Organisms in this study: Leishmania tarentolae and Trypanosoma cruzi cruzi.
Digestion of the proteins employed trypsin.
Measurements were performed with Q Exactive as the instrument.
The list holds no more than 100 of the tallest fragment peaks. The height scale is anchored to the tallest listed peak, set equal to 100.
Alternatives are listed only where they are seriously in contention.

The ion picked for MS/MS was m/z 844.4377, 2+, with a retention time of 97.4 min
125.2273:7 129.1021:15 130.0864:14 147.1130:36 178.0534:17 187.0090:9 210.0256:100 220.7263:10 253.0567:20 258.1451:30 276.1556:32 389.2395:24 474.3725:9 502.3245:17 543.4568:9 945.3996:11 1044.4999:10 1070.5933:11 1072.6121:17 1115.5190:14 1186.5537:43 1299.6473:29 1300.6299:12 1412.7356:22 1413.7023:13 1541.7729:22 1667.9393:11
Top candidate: AVEERC[Carbamidomethyl]EAVAALLEK [0.90]
Modified residues: carbamidomethylation on C6 | Calculated monoisotopic mass: 1686.8611 Da | Share of listed intensity explained: 55% | Cleavages seen: 6 of 14 | Source protein: Uncharacterized protein (LtaPh_2822600, A0A640KM97) | Residues: 129-143 | Organism: Leishmania tarentolae | Neutral mass: 1686.861 Da
Interpreted peaks: 1186.5537 [b11], 147.1130 [y1], 276.1556 [y2], 258.1451 [y2-H2O], 1299.6473 [b12], 389.2395 [y3], 1412.7356 [b13], 1541.7729 [b14], 502.3245 [y4], 129.1021 [y1-H2O], 1115.5190 [b10], 130.0864 [y1-NH3], 945.3996 [b8]